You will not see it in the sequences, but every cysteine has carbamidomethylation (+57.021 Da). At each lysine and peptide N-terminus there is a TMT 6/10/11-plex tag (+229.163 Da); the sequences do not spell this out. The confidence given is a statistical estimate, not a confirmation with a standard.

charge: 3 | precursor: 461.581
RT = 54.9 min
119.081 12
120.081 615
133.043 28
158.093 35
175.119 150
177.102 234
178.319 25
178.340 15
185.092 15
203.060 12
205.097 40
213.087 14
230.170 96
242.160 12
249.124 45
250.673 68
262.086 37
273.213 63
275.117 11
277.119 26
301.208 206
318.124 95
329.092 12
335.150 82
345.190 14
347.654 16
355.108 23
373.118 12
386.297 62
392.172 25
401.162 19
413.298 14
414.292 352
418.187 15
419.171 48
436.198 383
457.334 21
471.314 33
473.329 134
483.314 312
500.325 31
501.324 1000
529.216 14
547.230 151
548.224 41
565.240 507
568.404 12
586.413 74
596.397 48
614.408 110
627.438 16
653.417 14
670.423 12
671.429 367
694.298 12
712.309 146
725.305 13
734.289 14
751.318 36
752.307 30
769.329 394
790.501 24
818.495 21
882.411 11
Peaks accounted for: 175.119 is y1 | 335.150 is y2 | 436.198 is y3 | 565.240 is y4 | 712.309 is y5 | 769.329 is y6 | 882.411 is y7 | 301.208 is b1 | 414.292 is b2 | 501.324 is b3 | 614.408 is b4 | 671.429 is b5 | 818.495 is b6 | 158.093 is y1-NH3 | 318.124 is y2-NH3 | 418.187 is y3-H2O | 419.171 is y3-NH3 | 547.230 is y4-H2O | 694.298 is y5-H2O | 347.654 is y5-H2O++ | 751.318 is y6-H2O | 752.307 is y6-NH3 | 483.314 is b3-H2O | 596.397 is b4-H2O | 653.417 is b5-H2O | 273.213 is a1 | 386.297 is a2 | 473.329 is a3 | 586.413 is a4 | 790.501 is a6 | 177.102 is internal GF-CO | 205.097 is internal GF | 249.124 is internal FE-CO | 262.086 is internal TC | 277.119 is internal FE | 120.081 is imm. F | 133.043 is imm. C(cam) | 230.170 is tag ion
Peptide matches:
1) ALSIGFETCR | 0.99
PTMs: only the fixed ones
Chemical formula: C57[13C]4H100N15[15N]O18S
Explained intensity: 92%
Bonds covered: 9 of 9
Organism: Homo sapiens
Measured neutral mass: 1381.721 Da

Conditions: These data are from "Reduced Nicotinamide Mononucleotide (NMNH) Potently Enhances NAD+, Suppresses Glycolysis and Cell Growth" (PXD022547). The sample under study is from Homo sapiens. Recorded for this sample: material: cultured cells. Proteolysis was carried out with trypsin. Fragment spectra were generated by HCD and measured on Orbitrap Fusion Lumos.